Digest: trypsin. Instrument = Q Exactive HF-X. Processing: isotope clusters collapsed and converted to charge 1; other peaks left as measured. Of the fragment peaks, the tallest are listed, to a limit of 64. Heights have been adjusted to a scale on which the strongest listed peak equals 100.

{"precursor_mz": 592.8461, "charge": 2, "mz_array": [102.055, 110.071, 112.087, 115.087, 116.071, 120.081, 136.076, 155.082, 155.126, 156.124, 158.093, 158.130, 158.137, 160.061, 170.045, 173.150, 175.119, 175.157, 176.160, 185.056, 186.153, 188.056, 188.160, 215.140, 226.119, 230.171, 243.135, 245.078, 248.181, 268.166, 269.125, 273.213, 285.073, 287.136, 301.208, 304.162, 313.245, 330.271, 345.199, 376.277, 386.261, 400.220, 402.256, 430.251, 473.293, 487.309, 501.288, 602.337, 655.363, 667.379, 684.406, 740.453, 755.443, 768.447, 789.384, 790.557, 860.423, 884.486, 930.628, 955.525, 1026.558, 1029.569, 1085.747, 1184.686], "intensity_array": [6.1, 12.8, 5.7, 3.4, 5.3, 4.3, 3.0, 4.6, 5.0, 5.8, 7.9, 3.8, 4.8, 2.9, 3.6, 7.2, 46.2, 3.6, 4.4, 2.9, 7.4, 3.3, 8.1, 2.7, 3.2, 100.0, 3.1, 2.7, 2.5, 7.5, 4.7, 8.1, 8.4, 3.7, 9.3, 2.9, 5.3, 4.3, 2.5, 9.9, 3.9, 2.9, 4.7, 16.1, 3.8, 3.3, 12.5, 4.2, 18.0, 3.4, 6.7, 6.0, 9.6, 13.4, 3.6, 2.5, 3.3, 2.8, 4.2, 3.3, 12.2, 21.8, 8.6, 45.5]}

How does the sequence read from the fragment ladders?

With m/z 592.8461 and charge 2+, the precursor has a neutral mass of 1183.678 Da.

y-ion series, C-terminus onward, starting at 19.018 (water plus a proton):
y1 175.119: +156.101 = R
y2 304.162: +129.043 = E
y 684.406: +380.244 = a gap, left open
y 755.443: +71.037 = A
y 884.486: +129.043 = E
From: last y ion; to: whole peptide (MH+); difference: 300.20 = A with the terminal +229.16

Series: b; read from: N-terminus; start: a proton (1.007):
b1 301.208: +300.201 = A with the terminal +229.16
b2 430.251: +129.043 = E
b3 501.288: +71.037 = A
b5 655.363: +154.075 = a gap, perhaps G + P
b6 768.447: +113.084 = L/I
The whole peptide (MH+ - H2O) lies 398.23 above the last b ion, matching a gap, left open

Between the cleavages of b 768.447 and y 304.162, by the precursor mass: 113.08 = L/I

What the steps support is (+229.16)-AEA{154.075}LLER; they leave the rest open. I and L are not distinguished.

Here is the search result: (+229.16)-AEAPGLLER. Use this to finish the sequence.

PG weighs 154.074, for the gap of 154.075.
The peptide's calculated mass is 1183.676 Da.

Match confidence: 99%
Peak identities: 102.055 = imm. E, 112.087 = imm. R-NH3, 158.093 = y1-NH3+, 175.119 = y1+, 226.119 = int APG, 230.171 = cleaved tag, 268.166 = int PGL, 273.213 = a1+, 287.136 = y2-NH3+, 301.208 = b1+, 304.162 = y2+, 400.220 = y3-NH3+, 402.256 = a2+, 430.251 = b2+, 473.293 = a3+, 501.288 = b3+, 655.363 = b5+, 667.379 = y6-NH3+, 684.406 = y6+, 740.453 = a6+, 755.443 = y7+, 768.447 = b6+, 884.486 = y8+, 1184.686 = parent+